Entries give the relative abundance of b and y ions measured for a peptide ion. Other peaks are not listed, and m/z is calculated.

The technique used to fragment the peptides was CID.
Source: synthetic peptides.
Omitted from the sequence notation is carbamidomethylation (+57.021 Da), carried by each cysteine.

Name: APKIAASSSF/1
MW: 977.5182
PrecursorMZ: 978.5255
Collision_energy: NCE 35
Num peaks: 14
297.192 4 b3
340.150 1 y3
410.276 26 b4
427.182 1 y4
481.313 32 b5
498.219 1 y5
552.350 62 b6
569.257 7 y6
639.382 57 b7
682.341 15 y7
726.414 73 b8
810.436 94 y8
813.446 100 b9
907.488 7 y9

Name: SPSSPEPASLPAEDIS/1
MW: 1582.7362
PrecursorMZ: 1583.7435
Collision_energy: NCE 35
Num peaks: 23
456.209 1 b5
463.203 1 y4
534.241 2 y5
585.251 4 b6
631.293 35 y6
682.304 8 b7
744.377 10 y7
753.341 17 b8
831.409 3 y8
840.373 8 b9
902.447 1 y9
953.457 100 b10
999.499 80 y10
1050.510 3 b11
1121.547 9 b12
1128.542 3 y11
1225.595 81 y12
1250.590 23 b13
1312.627 37 y13
1365.617 51 b14
1399.659 23 y14
1478.701 73 b15
1496.712 9 y15

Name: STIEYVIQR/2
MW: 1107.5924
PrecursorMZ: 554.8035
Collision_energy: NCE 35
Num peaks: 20
175.119 10 y1
189.087 8 b2
258.169 1 y4 2+
302.171 8 b3
303.178 36 y2
339.700 1 y5 2+
404.222 1 y6 2+
416.262 69 y3
431.214 38 b4
460.764 85 y7 2+
511.287 3 y8 2+
515.330 53 y4
594.277 19 b5
678.393 100 y5
693.345 32 b6
806.429 19 b7
807.436 82 y6
920.520 35 y7
934.488 15 b8
1021.568 1 y8

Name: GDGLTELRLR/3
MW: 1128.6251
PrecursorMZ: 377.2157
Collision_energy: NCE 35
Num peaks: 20
144.605 1 y2 2+
173.056 4 b2
175.119 1 y1
222.656 1 y3 2+
230.077 1 b3
279.198 7 y4 2+
288.203 1 y2
343.161 1 b4
343.719 4 y5 2+
394.243 100 y6 2+
421.722 1 b8 2+
444.209 1 b5
444.304 1 y3
450.785 2 y7 2+
478.264 1 b9 2+
479.296 23 y8 2+
557.388 1 y4
573.251 1 b6
686.336 1 b7
686.431 1 y5

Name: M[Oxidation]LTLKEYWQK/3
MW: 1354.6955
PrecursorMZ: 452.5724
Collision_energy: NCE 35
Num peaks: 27
138.089 1 y2 2+
147.113 3 y1
159.091 2 immonium W
231.129 2 y3 2+
261.127 20 b2
275.171 4 y2
302.180 1 b5 2+
312.661 5 y4 2+
362.174 5 b3
366.702 6 b6 2+
377.182 2 y5 2+
441.229 31 y6 2+
461.251 14 y3
475.258 2 b4
497.771 14 y7 2+
541.273 2 b8 2+
548.295 100 y8 2+
603.353 3 b5
604.837 38 y9 2+
605.302 38 b9 2+
624.314 15 y4
732.396 2 b6
753.357 5 y5
881.452 1 y6
895.459 1 b7
994.536 1 y7
1081.539 1 b8

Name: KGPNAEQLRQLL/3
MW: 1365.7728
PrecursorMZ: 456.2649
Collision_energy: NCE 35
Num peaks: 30
132.102 3 y1
142.092 1 b3 2+
186.124 1 b2
199.113 1 b4 2+
234.632 1 b5 2+
245.186 3 y2
265.176 1 y4 2+
283.176 1 b3
299.153 3 b6 2+
321.719 1 y5 2+
363.182 6 b7 2+
373.245 2 y3
385.748 4 y6 2+
397.219 3 b4
419.725 5 b8 2+
450.269 1 y7 2+
468.257 2 b5
485.788 1 y8 2+
497.775 6 b9 2+
529.346 8 y4
561.804 31 b10 2+
591.336 1 y10 2+
597.299 5 b6
618.346 100 b11 2+
642.430 8 y5
725.358 3 b7
770.488 3 y6
838.442 1 b8
899.531 1 y7
994.543 1 b9

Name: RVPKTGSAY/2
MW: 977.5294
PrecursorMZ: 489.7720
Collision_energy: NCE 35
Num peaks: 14
182.081 45 y1
241.166 2 b4 2+
253.118 19 y2
256.177 33 b2
320.200 3 b6 2+
340.150 8 y3
363.716 20 b7 2+
399.235 51 b8 2+
411.721 100 y8 2+
582.372 48 b5
626.314 27 y6
639.394 3 b6
723.367 15 y7
797.463 17 b8

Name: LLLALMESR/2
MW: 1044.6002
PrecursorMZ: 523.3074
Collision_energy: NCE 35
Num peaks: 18
175.119 4 y1
227.175 42 b2
262.151 34 y2
318.163 1 y5 2+
340.259 20 b3
353.681 1 y6 2+
391.194 21 y3
410.223 20 y7 2+
411.297 44 b4
466.765 11 y8 2+
522.234 1 y4
635.318 51 y5
655.421 15 b6
706.355 54 y6
784.464 10 b7
819.439 100 y7
871.496 3 b8
932.523 3 y8

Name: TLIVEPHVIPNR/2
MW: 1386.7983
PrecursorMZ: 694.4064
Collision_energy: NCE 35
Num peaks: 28
215.139 6 b2
289.162 1 y2
328.223 10 b3
368.217 5 y6 2+
386.215 32 y3
416.743 15 y7 2+
427.292 5 b4
445.261 1 b8 2+
481.264 2 y8 2+
499.299 24 y4
530.799 16 y9 2+
550.329 1 b10 2+
556.334 12 b5
587.341 37 y10 2+
598.367 8 y5
607.351 1 b11 2+
643.883 3 y11 2+
653.387 2 b6
735.426 4 y6
790.446 4 b7
832.479 100 y7
889.514 17 b8
961.521 25 y8
1002.598 37 b9
1060.590 22 y9
1099.651 1 b10
1173.674 8 y10
1213.694 2 b11

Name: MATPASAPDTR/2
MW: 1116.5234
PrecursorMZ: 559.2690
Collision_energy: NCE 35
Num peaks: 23
175.119 2 y1
203.085 5 b2
276.167 32 y2
280.145 1 y5 2+
304.133 35 b3
323.661 1 y6 2+
359.180 1 y7 2+
391.194 1 y3
401.185 1 b4
407.706 72 y8 2+
458.230 61 y9 2+
472.222 5 b5
488.246 19 y4
493.749 1 y10 2+
630.292 11 b7
646.315 12 y6
717.353 6 y7
727.344 1 b8
814.405 100 y8
842.371 14 b9
915.453 9 y9
943.419 1 b10
986.490 3 y10

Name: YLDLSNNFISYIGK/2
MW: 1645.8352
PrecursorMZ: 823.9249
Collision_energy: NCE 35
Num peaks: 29
277.155 9 b2
317.218 13 y3
392.182 38 b3
414.237 1 y7 2+
471.258 1 y8 2+
480.282 18 y4
505.266 9 b4
528.280 1 y9 2+
567.314 62 y5
571.796 2 y10 2+
592.298 8 b5
628.338 2 y11 2+
680.398 22 y6
685.851 9 y12 2+
706.341 4 b6
742.393 5 y13 2+
827.466 2 y7
941.509 19 y8
967.452 8 b8
1055.552 42 y9
1080.536 22 b9
1142.584 100 y10
1167.568 11 b10
1255.668 22 y11
1330.631 10 b11
1370.695 52 y12
1443.715 33 b12
1483.779 2 y13
1500.737 2 b13

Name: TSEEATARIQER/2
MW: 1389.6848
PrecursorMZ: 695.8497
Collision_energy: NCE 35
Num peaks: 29
304.162 5 y2
318.130 2 b3
386.725 7 y6 2+
423.701 1 b8 2+
432.220 12 y3
437.249 4 y7 2+
447.172 4 b4
472.767 81 y8 2+
480.243 2 b9 2+
518.209 3 b5
537.289 100 y9 2+
544.273 1 b10 2+
545.304 28 y4
601.810 12 y10 2+
608.794 1 b11 2+
619.257 4 b6
645.326 13 y11 2+
690.294 1 b7
701.405 1 y5
772.442 10 y6
846.395 18 b8
873.490 3 y7
944.527 2 y8
959.479 12 b9
1073.570 1 y9
1087.538 16 b10
1202.612 2 y10
1216.580 62 b11
1289.644 1 y11

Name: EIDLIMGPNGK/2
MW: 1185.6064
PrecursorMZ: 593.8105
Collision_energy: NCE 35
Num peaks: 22
204.134 1 y2
243.134 5 b2
302.150 2 y6 2+
318.177 2 y3
358.161 4 b3
358.692 4 y7 2+
415.230 5 y4
415.234 5 y8 2+
471.245 9 b4
472.251 19 y5
529.289 15 y10 2+
584.329 100 b5
603.292 16 y6
715.370 28 b6
716.376 11 y7
772.391 4 b7
829.460 4 y8
869.444 5 b8
944.487 10 y9
983.487 3 b9
1040.508 11 b10
1057.571 2 y10

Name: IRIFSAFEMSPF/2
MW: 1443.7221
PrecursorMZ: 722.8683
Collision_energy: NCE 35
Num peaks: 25
263.139 49 y2
270.192 1 b2
350.171 18 y3
383.277 1 b3
418.245 1 b7 2+
481.212 3 y4
530.345 6 b4
548.286 3 b9 2+
591.802 8 b10 2+
610.254 8 y5
617.377 5 b5
640.329 10 b11 2+
666.326 2 y11 2+
688.414 10 b6
757.323 5 y6
828.360 2 y7
835.482 19 b7
915.392 4 y8
964.525 15 b8
1062.460 2 y9
1095.566 33 b9
1175.544 2 y10
1182.598 100 b10
1279.650 1 b11
1331.645 1 y11